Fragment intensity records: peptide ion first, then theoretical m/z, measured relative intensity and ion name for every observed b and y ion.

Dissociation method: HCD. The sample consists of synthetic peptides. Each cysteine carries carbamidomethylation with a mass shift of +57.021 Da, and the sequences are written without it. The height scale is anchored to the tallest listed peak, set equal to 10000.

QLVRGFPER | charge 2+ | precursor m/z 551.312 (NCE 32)
175.119[10000] y1+
242.150[815] b2+
304.162[544] y2+
341.218[363] b3+
401.214[1371] y3+
430.741[399] y7++
497.319[597] b4+
548.283[587] y4+
605.304[2488] y5+
701.409[748] b6+
860.474[633] y7+
927.505[3337] b8+

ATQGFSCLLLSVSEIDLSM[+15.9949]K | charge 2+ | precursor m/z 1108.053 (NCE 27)
147.113[340] y1+
294.148[987] y2+
301.151[264] b3+
358.172[1311] b4+
381.180[2920] y3+
494.264[1869] y4+
505.241[836] b5+
592.273[666] b6+
609.291[3430] y5+
722.375[1305] y6+
752.303[403] b7+
851.418[1109] y7+
865.387[1548] b8+
938.450[5376] y8+
978.471[2108] b9+
1022.010[510] y18++
1037.518[2976] y9+
1091.555[1489] b10+
1124.550[10000] y10+
1178.587[387] b11+
1237.634[6592] y11+
1350.719[4653] y12+
1463.803[1749] y13+
1606.815[260] b15+
1623.833[1649] y14+
1710.865[2627] y15+
1857.934[474] y16+
1914.955[627] y17+

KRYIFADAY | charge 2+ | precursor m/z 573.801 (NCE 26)
182.081[7388] y1+
253.118[4380] y2+
285.203[381] b2+
354.713[253] b5++
368.145[671] y3+
390.232[1227] b6++
439.182[241] y4+
447.745[10000] b7++
483.264[9053] b8++
561.351[1797] b4+
586.251[484] y5+
708.419[1893] b5+
779.456[3560] b6+
894.483[7241] b7+
965.520[4797] b8+
1018.499[372] y8+

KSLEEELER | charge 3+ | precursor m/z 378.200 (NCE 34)
175.119[10000] y1+
209.126[489] y3++
216.134[678] b2+
304.162[6958] y2+
329.218[1558] b3+
417.246[7231] y3+
458.261[1277] b4+
546.288[2415] y4+
587.304[1091] b5+
675.331[551] y5+
716.346[561] b6+

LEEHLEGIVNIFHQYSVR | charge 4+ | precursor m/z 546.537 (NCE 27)
175.119[1295] y1+
243.134[1489] b2+
395.204[1857] y6++
468.738[2214] y7++
509.235[1897] b4+
511.268[707] b13+++
524.283[1667] y4+
525.280[2367] y8++
582.301[5723] y9++
604.657[1317] y15+++
631.836[4412] y10++
637.320[634] b16+++
647.671[2756] y16+++
652.341[3159] y5+
690.685[10000] y17+++
697.869[726] b12++
716.888[1335] y12++
789.400[1876] y6+
808.384[2944] b7+
837.952[545] y14++
921.468[2844] b8+
936.469[1475] y7+

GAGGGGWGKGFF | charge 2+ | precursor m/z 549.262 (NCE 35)
129.066[6558] b2+
166.086[10000] y1+
186.087[2600] b3+
243.109[1118] b4+
300.130[620] b5+
313.155[1307] y2+
357.152[432] b6+
370.176[218] y3+
371.190[544] y6++
393.188[121] b10++
399.700[233] y7++
428.211[76] y8++
466.722[100] b11++
485.233[81] y10++
498.271[3088] y4+
555.293[8086] y5+
728.347[473] b9+
741.372[1687] y6+
785.369[1664] b10+
798.393[1221] y7+
855.415[1032] y8+
912.436[753] y9+
932.437[771] b11+
969.458[1376] y10+

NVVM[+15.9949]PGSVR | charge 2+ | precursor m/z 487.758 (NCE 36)
175.119[1454] y1+
214.119[3901] b2+
258.150[575] y5++
274.187[162] y2+
313.187[1548] b3+
331.668[274] y6++
361.219[222] y3+
418.241[498] y4+
460.222[88] b4+
515.294[10000] y5+
662.329[1886] y6+
761.397[2424] y7+

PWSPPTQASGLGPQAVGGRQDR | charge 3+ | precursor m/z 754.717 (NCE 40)
175.119[9868] y1+
284.139[8633] b2+
290.146[598] y2+
316.167[303] y5++
371.171[2128] b3+
418.204[829] y3+
542.286[995] y10++
570.797[2861] y11++
627.339[1313] y12++
631.327[7891] y5+
655.850[2233] y13++
688.349[474] y6+
699.366[5850] y14++
734.884[6709] y15++
798.914[2942] y16++
849.438[5244] y17++
897.964[10000] y18++
946.490[6274] y19++
952.452[421] b9+
990.006[6040] y20++
1083.046[978] y21++
1083.565[1423] y10+
1122.558[463] b11+
1310.692[432] y13+

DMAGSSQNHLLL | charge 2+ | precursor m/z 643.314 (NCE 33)
132.102[4048] y1+
245.186[2081] y2+
247.075[10000] b2+
318.112[1903] b3+
375.133[814] b4+
495.329[1135] y4+
520.280[407] y10++
609.372[677] y5+
737.430[336] y6+
824.462[1116] y7+
911.495[938] y8+
968.516[2617] y9+
1039.553[2549] y10+
1041.442[459] b10+

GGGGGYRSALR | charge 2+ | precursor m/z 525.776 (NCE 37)
115.050[1819] b2+
172.072[1589] b3+
175.119[10000] y1+
229.093[1171] b4+
286.115[634] b5+
288.203[1069] y2+
303.143[293] b7++
359.240[890] y3+
440.243[263] y8++
446.272[4592] y4+
468.754[622] y9++
497.265[687] y10++
605.279[1057] b7+
692.311[426] b8+
763.348[3445] b9+
876.432[4336] b10+

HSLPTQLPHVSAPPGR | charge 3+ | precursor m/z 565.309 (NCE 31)
175.119[1241] y1+
225.098[6997] b2+
329.193[204] y3+
338.182[2103] b3+
389.216[160] b7++
410.725[1165] y8++
426.246[3857] y4+
437.743[261] b8++
459.251[4817] y9++
497.283[2803] y5+
506.272[4019] b9++
515.793[307] y10++
536.283[207] b5+
555.806[1519] b10++
584.315[8188] y6+
599.322[889] b11++
630.346[872] y12++
634.841[271] b12++
664.341[1791] b6+
678.873[8999] y13++
683.383[5767] y7+
735.415[3613] y14++
760.404[631] b15++
777.425[2781] b7+
778.931[2427] y15++
820.442[2009] y8+
874.478[528] b8+
917.495[10000] y9+
1030.579[640] y10+
1259.686[226] y12+

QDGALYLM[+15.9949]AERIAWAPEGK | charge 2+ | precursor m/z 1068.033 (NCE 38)
147.113[1591] y1+
204.134[6953] y2+
244.093[4680] b2+
301.114[2233] b3+
333.177[1562] y3+
372.151[2761] b4+
430.230[10000] y4+
485.235[452] b5+
501.267[2732] y5+
648.299[432] b6+
1027.568[546] y9+
1227.648[898] y11+

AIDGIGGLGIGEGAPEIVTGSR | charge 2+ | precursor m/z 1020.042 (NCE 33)
175.119[643] y1+
185.128[613] b2+
262.151[334] y2+
300.155[942] b3+
319.172[817] y3+
357.177[2959] b4+
420.220[2358] y4+
470.261[607] b5+
519.289[1636] y5+
527.282[476] b6+
584.304[1390] b7+
632.373[1278] y6+
697.388[571] b8+
754.409[1064] b9+
761.415[331] y7+
858.468[6040] y8+
867.493[353] b10+
929.505[884] y9+
986.527[4739] y10+
1115.569[1550] y11+
1172.591[10000] y12+
1285.675[1979] y13+
1342.696[7046] y14+
1455.780[1140] y15+
1512.802[1798] y16+
1569.823[3875] y17+